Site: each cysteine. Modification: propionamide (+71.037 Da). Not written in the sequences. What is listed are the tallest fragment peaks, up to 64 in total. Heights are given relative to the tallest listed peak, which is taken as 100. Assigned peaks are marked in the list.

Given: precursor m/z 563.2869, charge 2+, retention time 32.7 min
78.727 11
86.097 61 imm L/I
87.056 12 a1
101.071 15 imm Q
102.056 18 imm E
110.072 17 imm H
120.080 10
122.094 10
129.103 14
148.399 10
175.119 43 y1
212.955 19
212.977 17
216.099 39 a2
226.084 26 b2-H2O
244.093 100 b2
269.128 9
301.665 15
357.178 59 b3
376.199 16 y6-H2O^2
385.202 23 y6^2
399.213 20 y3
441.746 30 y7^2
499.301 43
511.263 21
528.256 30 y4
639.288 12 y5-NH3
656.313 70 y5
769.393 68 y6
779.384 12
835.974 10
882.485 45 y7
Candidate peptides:
1. NELLQEHSR (confidence 99%)
PTMs: none; Molecular formula: C46H76N16O17; Calculated monoisotopic mass: 1124.5574 Da; Explained intensity: 78%; Bond coverage: 6 of 8; Protein match: Solute carrier family 12 member 1 (SLC12A1, A0AAA9RWL3); Protein positions: 1040-1048; Taxon: Bos taurus; Observed mass: 1124.559 Da; Stretches of unproven order: N1-E2, H7-S8

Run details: The sample is from Bos taurus. Sample details: strain: German Holstein; material: kidney cortex and medulla; medium: total mixed ration, 15% crude protein. Protease for the digest: trypsin. MS used: Q Exactive HF.